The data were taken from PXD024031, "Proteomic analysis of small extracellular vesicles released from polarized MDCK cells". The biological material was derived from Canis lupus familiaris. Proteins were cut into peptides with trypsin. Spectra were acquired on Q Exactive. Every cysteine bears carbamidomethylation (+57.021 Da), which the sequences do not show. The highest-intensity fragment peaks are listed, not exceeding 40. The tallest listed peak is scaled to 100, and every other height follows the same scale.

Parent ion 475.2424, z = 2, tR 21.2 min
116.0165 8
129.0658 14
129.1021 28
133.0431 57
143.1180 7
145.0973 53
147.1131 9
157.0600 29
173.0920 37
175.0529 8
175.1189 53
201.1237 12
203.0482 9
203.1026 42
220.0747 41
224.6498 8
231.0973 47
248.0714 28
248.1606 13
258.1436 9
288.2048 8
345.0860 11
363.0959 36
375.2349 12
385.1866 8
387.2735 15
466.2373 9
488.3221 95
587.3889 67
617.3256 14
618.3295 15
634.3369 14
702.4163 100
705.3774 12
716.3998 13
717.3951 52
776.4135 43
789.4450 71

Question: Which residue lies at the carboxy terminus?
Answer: Arginine (R).

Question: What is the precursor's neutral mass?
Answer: The expression (m/z − 1.00728) × 2 evaluates to 948.470 Da.

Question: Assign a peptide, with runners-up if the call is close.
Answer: CSDVTVIR, confident, 99%

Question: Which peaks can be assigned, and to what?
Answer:
mz,ion
702.4163,y6
488.3221,y4
789.4450,y7
587.3889,y5
133.0431,a1
175.1189,y1
220.0747,a2
363.0959,b3
248.0714,b2
387.2735,y3
201.1237,internal-VT
345.0860,b3-H2O
466.2373,prec-H2O++
288.2048,y2